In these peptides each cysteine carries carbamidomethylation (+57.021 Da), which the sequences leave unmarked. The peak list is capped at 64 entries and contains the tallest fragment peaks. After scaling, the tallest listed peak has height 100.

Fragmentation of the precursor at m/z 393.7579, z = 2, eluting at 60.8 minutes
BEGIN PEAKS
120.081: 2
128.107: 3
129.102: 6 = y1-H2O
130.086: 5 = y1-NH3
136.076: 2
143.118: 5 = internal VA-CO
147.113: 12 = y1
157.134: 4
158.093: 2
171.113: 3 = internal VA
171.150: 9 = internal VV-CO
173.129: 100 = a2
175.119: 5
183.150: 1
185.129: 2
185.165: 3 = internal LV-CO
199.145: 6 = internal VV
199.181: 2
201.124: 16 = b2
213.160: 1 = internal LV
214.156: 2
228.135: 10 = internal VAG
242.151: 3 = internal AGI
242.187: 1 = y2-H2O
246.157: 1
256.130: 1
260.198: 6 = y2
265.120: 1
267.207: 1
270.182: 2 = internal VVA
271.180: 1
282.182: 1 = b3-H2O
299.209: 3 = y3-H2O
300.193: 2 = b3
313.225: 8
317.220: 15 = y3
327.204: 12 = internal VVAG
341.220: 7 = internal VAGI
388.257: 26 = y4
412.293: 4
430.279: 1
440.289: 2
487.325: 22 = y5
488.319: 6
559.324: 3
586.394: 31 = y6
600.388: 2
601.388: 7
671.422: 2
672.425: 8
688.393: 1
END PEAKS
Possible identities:
#1 SLVVAGIK 0.99
Modified residues: none
Elemental formula: C36H67N9O10
Calculated monoisotopic mass: 785.5011 Da
Cleavages seen: 6 of 7
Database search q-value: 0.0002
Source protein: Multifunctional 2-oxoglutarate metabolism enzyme (kgd, P9WIS5)
Neutral mass: 785.501 Da

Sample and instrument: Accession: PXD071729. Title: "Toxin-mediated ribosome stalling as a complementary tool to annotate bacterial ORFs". Sample: Mycobacterium tuberculosis H37Rv. The proteins had been digested by trypsin. Measurements were performed with Orbitrap Eclipse as the instrument.